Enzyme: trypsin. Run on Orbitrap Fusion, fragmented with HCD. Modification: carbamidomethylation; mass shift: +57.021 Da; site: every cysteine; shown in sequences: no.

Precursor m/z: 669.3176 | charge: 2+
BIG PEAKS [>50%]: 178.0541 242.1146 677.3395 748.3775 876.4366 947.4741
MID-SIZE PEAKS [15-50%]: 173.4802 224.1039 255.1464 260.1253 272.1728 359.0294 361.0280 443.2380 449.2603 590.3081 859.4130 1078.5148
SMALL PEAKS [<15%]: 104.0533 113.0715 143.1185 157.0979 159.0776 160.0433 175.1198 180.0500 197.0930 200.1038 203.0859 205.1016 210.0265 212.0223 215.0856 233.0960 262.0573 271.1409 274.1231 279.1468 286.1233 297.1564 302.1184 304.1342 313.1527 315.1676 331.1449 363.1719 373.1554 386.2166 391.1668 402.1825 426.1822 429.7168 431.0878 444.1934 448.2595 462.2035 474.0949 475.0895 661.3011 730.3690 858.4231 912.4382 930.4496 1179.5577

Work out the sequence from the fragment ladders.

Converting the precursor at m/z 669.3176 (2+) to neutral mass gives 1336.621 Da.

From the C-terminus, the y series, with water plus one proton (19.018) as its origin:
y1 175.1198: +156.1020 = R
y2 272.1728: +97.0530 = P
y3 386.2166: +114.0438 = N
y4 443.2380: +57.0214 = G
y5 590.3081: +147.0701 = F
y6 677.3395: +87.0314 = S
y7 748.3775: +71.0380 = A
y8 876.4366: +128.0591 = Q
y9 947.4741: +71.0375 = A
y10 1078.5148: +131.0407 = M
y11 1179.5577: +101.0429 = T
Intact peptide (MH+) less the final y ion: 158.07 = a gap consistent with A + S, or G + T

The b-ion series, read from the N-terminus, with a start of 1.007 (one proton):
b2 159.0776: +158.0703 = a gap consistent with A + S, or G + T
b3 260.1253: +101.0477 = T
b4 391.1668: +131.0415 = M
b5 462.2035: +71.0367 = A
b7 661.3011: +199.0976 = a gap consistent with A + Q

Together the steps give [gap 158.0703]TMAQASFGNPR, with each open stretch written as its mass.

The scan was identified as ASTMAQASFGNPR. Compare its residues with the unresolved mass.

The gap of 158.0703 is AS, calculated 158.069.
The peptide's calculated mass is 1336.619 Da.

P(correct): 0.99
Fragment ions: 104.0533 is immonium M, 159.0776 is b2, 175.1198 is y1, 200.1038 is AQ internal, 203.0859 is MA internal, 205.1016 is TM-CO internal, 215.0856 is TM-H2O internal, 233.0960 is TM internal, 242.1146 is b3-H2O, 255.1464 is y2-NH3, 260.1253 is b3, 271.1409 is AQA internal, 272.1728 is y2, 286.1233 is TMA-H2O internal, 304.1342 is TMA internal, 331.1449 is MAQ internal, 363.1719 is a4, 373.1554 is b4-H2O, 386.2166 is y3, 391.1668 is b4, 402.1825 is MAQA internal, 429.7168 is y8-H2O++, 443.2380 is y4, 444.1934 is b5-H2O, 462.2035 is b5, 590.3081 is y5, 661.3011 is b7, 677.3395 is y6, 730.3690 is y7-H2O, 748.3775 is y7, 858.4231 is y8-H2O, 859.4130 is y8-NH3, 876.4366 is y8, 930.4496 is y9-NH3, 947.4741 is y9, 1078.5148 is y10, 1179.5577 is y11